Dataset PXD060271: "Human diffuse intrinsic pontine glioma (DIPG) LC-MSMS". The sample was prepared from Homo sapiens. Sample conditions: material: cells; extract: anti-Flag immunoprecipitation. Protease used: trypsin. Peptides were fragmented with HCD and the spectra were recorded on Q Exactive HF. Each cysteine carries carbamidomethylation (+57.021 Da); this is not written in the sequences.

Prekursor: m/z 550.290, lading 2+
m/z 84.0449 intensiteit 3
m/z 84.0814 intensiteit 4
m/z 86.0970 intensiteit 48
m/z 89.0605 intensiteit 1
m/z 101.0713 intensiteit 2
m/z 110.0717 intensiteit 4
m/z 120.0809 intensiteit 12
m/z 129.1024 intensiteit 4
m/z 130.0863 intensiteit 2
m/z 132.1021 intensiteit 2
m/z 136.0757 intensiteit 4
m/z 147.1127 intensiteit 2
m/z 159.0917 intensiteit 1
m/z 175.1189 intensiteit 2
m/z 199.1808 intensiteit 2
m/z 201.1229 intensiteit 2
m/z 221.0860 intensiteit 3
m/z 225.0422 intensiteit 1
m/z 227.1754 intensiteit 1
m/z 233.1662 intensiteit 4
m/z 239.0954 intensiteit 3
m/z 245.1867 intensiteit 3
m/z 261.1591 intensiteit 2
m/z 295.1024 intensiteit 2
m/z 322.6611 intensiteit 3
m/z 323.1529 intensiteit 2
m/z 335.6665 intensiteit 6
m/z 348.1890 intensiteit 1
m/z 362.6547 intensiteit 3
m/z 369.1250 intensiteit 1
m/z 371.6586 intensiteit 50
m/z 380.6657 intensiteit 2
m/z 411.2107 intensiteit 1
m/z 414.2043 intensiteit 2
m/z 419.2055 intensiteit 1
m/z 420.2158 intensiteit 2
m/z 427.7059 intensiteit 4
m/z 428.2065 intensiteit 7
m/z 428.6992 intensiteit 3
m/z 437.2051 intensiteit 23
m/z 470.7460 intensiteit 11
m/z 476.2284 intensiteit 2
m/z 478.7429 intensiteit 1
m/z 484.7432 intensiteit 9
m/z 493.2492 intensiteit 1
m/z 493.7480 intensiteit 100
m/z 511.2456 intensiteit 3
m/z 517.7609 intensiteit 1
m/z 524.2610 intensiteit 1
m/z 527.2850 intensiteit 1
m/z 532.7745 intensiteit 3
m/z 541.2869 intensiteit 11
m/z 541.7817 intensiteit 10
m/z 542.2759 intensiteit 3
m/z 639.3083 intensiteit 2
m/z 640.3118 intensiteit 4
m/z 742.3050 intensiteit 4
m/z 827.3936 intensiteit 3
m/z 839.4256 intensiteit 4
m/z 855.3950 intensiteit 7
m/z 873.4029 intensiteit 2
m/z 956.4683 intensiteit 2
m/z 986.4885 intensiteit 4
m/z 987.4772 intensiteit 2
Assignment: LFSMMKTNK
Confidence: more likely than not, 70%
Precursor neutral mass: 1098.565 Da
Annotated peaks:
- 493.75: y8++
- 86.10: imm L/I
- 120.08: imm F
- 541.29: precursor-H2O++
- 541.78: precursor-NH3++
- 484.74: y8-H2O++
- 839.43: b7+
- 233.17: a2+
- 129.10: y1-H2O+
- 986.49: y8+
- 84.08: imm K-NH3
- 130.09: y1-NH3+
- 420.22: b7++
- 147.11: y1+
- 261.16: b2+
- 348.19: b3+
- 411.21: b7-H2O++